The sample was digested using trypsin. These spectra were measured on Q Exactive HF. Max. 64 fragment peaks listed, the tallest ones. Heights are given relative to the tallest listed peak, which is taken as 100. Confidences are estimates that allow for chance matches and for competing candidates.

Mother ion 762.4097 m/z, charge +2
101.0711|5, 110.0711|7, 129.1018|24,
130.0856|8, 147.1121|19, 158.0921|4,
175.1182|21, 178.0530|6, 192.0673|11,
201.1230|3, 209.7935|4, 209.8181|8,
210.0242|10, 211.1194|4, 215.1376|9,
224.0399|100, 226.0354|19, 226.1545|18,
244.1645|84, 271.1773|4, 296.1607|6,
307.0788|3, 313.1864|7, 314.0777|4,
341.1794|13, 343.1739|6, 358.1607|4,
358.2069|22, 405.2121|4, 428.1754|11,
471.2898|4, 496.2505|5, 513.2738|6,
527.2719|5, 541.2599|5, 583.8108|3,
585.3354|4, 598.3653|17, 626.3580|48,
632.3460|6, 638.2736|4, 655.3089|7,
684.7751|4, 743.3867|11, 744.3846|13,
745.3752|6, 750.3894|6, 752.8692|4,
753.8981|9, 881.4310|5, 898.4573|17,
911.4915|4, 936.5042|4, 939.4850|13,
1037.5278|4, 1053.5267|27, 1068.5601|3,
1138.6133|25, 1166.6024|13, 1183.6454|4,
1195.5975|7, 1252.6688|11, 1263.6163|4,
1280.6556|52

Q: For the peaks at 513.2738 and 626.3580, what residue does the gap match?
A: A gap of 113.0842 fits leucine or isoleucine (L/I), residue mass 113.0841.

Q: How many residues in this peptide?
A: Residues: 14.

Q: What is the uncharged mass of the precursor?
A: Neutral mass: 1522.805 Da; formula: (m/z − 1.00728) × 2.

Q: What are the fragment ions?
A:
- 147.1121: y1
- 244.1645: y2
- 358.2069: y3
- 471.2898: y4
- 585.3354: y5
- 898.4573: y8
- 1068.5601: y10
- 343.1739: b3
- 513.2738: b5
- 626.3580: b6
- 939.4850: b9
- 1053.5267: b10
- 527.2719: b10²⁺
- 1166.6024: b11
- 583.8108: b11²⁺
- 1280.6556: b12
- 129.1018: y1-H2O
- 130.0856: y1-NH3
- 226.1545: y2-H2O
- 341.1794: y3-NH3
- 881.4310: y8-NH3
- 211.1194: b2-NH3
- 496.2505: b5-NH3
- 1263.6163: b12-NH3
- 598.3653: a6
- 911.4915: a9
- 1138.6133: a11
- 753.8981: p-NH3²⁺
- 428.1754: int. PSEN
- 541.2599: int. PSENI

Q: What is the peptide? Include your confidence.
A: ARDLGIPSENINPK (0.99)

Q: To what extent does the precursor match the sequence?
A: -3.6 ppm, based on a calculated m/z of 762.4125.

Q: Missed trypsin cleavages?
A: missed=1; after R2.